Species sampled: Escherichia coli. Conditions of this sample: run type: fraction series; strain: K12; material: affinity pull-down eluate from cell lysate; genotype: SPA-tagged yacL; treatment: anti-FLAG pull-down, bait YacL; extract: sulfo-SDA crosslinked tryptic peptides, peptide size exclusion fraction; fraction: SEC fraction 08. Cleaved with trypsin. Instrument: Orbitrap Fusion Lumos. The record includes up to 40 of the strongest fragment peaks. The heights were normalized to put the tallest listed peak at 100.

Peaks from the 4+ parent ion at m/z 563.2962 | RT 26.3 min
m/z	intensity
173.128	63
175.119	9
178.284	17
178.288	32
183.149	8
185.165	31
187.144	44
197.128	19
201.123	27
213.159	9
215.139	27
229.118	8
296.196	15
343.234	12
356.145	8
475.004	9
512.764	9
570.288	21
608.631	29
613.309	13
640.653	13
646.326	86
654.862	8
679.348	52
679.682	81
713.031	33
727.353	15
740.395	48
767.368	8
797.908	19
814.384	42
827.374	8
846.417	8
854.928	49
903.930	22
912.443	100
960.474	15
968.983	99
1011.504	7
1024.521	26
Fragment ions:
| m/z | ion |
|---|---|
| 175.119 | y1 |
| 613.309 | y5 |
| 727.353 | y6 |
| 814.384 | y7 |
| 1024.521 | y9 |
| 512.764 | y9²⁺ |
| 654.862 | y11²⁺ |
| 740.395 | y13²⁺ |
| 797.908 | y14²⁺ |
| 854.928 | y15²⁺ |
| 570.288 | y15³⁺ |
| 912.443 | y16²⁺ |
| 608.631 | y16³⁺ |
| 968.983 | y17²⁺ |
| 646.326 | y17³⁺ |
| 679.348 | y18³⁺ |
| 713.031 | y19³⁺ |
| 215.139 | b2 |
| 846.417 | y15-NH3²⁺ |
| 903.930 | y16-NH3²⁺ |
| 960.474 | y17-NH3²⁺ |
| 197.128 | b2-H2O |
| 296.196 | b3-H2O |
| 187.144 | a2 |
| 173.128 | internal TV-CO |
| 185.165 | internal VL-CO |
| 201.123 | internal TV |
| 213.159 | internal VL |
| 229.118 | internal LD |
| 679.682 | y18³⁺ iso1 |
Hits: {"ITVLDNDGNRKPISNGAFYR": "near certain"}
Modified residues: none
Theoretical neutral mass: 2249.1553 Da
Explained intensity: 89%
Backbone bonds with an ion: 13 of 19
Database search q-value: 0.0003
Measured neutral mass: 2249.156 Da